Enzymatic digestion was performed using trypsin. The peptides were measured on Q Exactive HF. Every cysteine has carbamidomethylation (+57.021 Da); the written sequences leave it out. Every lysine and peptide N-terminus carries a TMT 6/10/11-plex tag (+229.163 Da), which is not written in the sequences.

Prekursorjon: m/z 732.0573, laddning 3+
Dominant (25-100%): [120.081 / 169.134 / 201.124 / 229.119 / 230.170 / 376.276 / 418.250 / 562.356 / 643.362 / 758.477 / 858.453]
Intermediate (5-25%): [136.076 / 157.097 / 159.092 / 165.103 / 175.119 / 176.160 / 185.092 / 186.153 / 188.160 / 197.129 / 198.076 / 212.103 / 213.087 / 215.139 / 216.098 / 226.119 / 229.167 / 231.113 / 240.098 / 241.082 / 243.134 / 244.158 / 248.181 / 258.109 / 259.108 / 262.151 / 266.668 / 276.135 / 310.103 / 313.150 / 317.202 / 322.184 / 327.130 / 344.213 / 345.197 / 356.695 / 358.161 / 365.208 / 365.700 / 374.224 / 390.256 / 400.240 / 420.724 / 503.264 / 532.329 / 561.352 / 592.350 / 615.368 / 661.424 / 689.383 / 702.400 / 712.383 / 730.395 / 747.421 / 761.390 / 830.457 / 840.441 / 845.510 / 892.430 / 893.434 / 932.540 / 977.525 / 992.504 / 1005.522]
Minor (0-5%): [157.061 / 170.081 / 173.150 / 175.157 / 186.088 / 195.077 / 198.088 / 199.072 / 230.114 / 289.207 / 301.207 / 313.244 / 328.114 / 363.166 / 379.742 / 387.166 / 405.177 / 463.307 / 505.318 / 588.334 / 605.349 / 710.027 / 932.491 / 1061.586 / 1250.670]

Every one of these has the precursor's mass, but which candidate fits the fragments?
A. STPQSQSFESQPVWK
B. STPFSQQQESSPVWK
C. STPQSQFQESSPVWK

The answer is C.

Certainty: 0.99
Assigned peaks: 120.081 (immonium F), 157.097 (internal-SP-CO), 159.092 (immonium W), 169.134 (internal-PV-CO), 185.092 (internal-SP), 197.129 (internal-PV), 198.088 (internal-QS-H2O), 216.098 (internal-QS), 226.119 (internal-PQ), 230.114 (internal-QE-CO), 230.170 (tag ion), 240.098 (internal-QE-H2O), 258.109 (internal-QE), 276.135 (internal-QF), 289.207 (a1), 313.150 (internal-PQS), 317.202 (b1), 363.166 (internal-SQF), 376.276 (y1), 379.742 (y4(2+)), 387.166 (internal-FQE-H2O), 390.256 (a2), 400.240 (b2-H2O), 405.177 (internal-FQE), 418.250 (b2), 562.356 (y2), 615.368 (a4), 643.362 (b4), 661.424 (y3), 702.400 (a5), 712.383 (b5-H2O), 730.395 (b5), 758.477 (y4), 830.457 (a6), 840.441 (y12(2+)), 845.510 (y5), 858.453 (b6), 932.540 (y6), 977.525 (a7), 1005.522 (b7), 1061.586 (y7)